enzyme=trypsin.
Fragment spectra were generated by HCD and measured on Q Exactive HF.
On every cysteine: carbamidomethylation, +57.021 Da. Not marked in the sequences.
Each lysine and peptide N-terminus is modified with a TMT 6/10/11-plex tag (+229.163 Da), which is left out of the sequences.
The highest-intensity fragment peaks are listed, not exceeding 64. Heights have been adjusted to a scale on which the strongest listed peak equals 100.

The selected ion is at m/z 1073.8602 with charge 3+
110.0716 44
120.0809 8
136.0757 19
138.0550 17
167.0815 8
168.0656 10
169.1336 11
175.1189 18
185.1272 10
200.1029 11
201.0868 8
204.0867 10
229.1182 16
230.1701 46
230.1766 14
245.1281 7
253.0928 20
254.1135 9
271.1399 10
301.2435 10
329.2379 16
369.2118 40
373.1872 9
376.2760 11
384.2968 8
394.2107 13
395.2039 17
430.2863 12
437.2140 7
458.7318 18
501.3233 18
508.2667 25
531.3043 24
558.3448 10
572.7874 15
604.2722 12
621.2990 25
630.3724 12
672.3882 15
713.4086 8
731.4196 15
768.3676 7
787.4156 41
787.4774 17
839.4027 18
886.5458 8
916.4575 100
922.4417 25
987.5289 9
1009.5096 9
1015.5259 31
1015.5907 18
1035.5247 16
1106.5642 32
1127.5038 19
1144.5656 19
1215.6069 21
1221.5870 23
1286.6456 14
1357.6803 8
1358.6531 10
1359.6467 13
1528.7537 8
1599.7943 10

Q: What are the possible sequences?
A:
1) VTAGNDEVEAAAQAAGIHDAIM[+15.9949]AFPEGYR: 99%

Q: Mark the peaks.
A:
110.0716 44 imm H
120.0809 8 imm F
136.0757 19 imm Y
138.0550 17 ?
167.0815 8 ?
168.0656 10 ?
169.1336 11 ?
175.1189 18 y1
185.1272 10 int. AI
200.1029 11 int. AQ
201.0868 8 int. EA
204.0867 10 ?
229.1182 16 int. EV
230.1701 46 cleaved tag
230.1766 14 ?
245.1281 7 int. FP
253.0928 20 int. HD
254.1135 9 y4-17^2
271.1399 10 int. AAQ
301.2435 10 a1
329.2379 16 b1
369.2118 40 ?
373.1872 9 ?
376.2760 11 ?
384.2968 8 ?
394.2107 13 ?
395.2039 17 y3
430.2863 12 b2
437.2140 7 int. IHDA
458.7318 18 ?
501.3233 18 b3
508.2667 25 ?
531.3043 24 ?
558.3448 10 b4
572.7874 15 ?
604.2722 12 y5-17
621.2990 25 y5
630.3724 12 ?
672.3882 15 b5
713.4086 8 ?
731.4196 15 ?
768.3676 7 y6
787.4156 41 b6
787.4774 17 ?
839.4027 18 y7
886.5458 8 ?
916.4575 100 b7
922.4417 25 y8-64
987.5289 9 a8
1009.5096 9 ?
1015.5259 31 b8
1015.5907 18 ?
1035.5247 16 y9-64
1106.5642 32 y10-64
1127.5038 19 ?
1144.5656 19 b9
1215.6069 21 b10
1221.5870 23 y11-64
1286.6456 14 b11
1357.6803 8 b12
1358.6531 10 y12-64
1359.6467 13 y12-64 isotope
1528.7537 8 y14-64
1599.7943 10 y15-64